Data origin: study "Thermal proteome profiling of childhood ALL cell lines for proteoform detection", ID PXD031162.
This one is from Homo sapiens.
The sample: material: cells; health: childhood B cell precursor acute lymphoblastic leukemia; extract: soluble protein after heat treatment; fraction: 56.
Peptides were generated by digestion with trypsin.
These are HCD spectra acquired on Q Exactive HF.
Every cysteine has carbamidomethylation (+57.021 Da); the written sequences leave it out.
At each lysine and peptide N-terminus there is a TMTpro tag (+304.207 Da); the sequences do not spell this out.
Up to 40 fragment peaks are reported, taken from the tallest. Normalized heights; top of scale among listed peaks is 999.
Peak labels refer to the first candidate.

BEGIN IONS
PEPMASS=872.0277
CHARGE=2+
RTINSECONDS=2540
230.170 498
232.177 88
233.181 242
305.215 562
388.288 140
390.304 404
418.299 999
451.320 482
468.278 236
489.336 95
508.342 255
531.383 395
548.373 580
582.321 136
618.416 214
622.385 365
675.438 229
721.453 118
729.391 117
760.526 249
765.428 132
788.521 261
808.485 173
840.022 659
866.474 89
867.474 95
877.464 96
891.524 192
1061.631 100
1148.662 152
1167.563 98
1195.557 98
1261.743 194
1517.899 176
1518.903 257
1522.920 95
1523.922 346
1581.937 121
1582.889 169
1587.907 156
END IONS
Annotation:
* 451.320 = y1+
* 508.342 = y2+
* 622.385 = y3+
* 721.453 = y4+
* 808.485 = y5+
* 418.299 = b1+
* 531.383 = b2+
* 618.416 = b3+
* 675.438 = b4+
* 788.521 = b5+
* 891.524 = y6-CH4SO+
* 1061.631 = y8-CH4SO+
* 1148.662 = y9-CH4SO+
* 1261.743 = y10-CH4SO+
* 390.304 = a1+
* 760.526 = a5+
* 840.022 = parent-CH4SO++
* 305.215 = tag ion
Possible identities:
#1 ILSGIM[Oxidation]SVNGK [90%]
Mods: oxidation on M6
Molecular formula: C64[13C]14H137N15[15N]4O22S
Monoisotopic mass: 1742.0257 Da
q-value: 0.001
Precursor neutral mass: 1742.041 Da